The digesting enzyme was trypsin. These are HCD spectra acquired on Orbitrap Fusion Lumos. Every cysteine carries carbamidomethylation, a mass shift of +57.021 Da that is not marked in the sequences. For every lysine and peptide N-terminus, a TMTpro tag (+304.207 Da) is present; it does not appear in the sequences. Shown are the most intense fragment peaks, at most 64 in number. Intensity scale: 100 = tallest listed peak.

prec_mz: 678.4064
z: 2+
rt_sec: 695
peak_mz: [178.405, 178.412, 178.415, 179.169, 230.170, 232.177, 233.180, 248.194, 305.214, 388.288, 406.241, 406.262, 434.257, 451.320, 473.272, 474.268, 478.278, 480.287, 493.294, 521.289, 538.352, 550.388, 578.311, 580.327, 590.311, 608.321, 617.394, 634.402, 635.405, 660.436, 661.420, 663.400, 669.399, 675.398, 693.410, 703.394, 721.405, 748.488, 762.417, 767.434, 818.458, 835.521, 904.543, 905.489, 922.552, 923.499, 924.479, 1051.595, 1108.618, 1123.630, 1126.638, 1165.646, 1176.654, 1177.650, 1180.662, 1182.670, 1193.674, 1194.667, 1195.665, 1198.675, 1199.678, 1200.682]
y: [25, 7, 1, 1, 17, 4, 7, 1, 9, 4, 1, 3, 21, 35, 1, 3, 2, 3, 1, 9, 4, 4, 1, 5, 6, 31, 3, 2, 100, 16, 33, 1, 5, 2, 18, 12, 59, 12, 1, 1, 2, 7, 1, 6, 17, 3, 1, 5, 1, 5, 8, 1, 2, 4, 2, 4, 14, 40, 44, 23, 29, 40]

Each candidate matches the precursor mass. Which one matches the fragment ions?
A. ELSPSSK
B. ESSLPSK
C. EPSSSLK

B, namely ESSLPSK.

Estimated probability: 99%
Labelled peaks:
m/z 305.21: cleaved tag
m/z 406.26: a1
m/z 434.26: b1
m/z 451.32: y1
m/z 493.29: a2
m/z 521.29: b2
m/z 538.35: y2
m/z 580.33: a3
m/z 590.31: b3-H2O
m/z 608.32: b3
m/z 617.39: y3-H2O
m/z 635.41: y3
m/z 669.40: prec-H2O^2
m/z 693.41: a4
m/z 703.39: b4-H2O
m/z 721.41: b4
m/z 748.49: y4
m/z 818.46: b5
m/z 835.52: y5
m/z 904.54: y6-H2O
m/z 905.49: b6
m/z 922.55: y6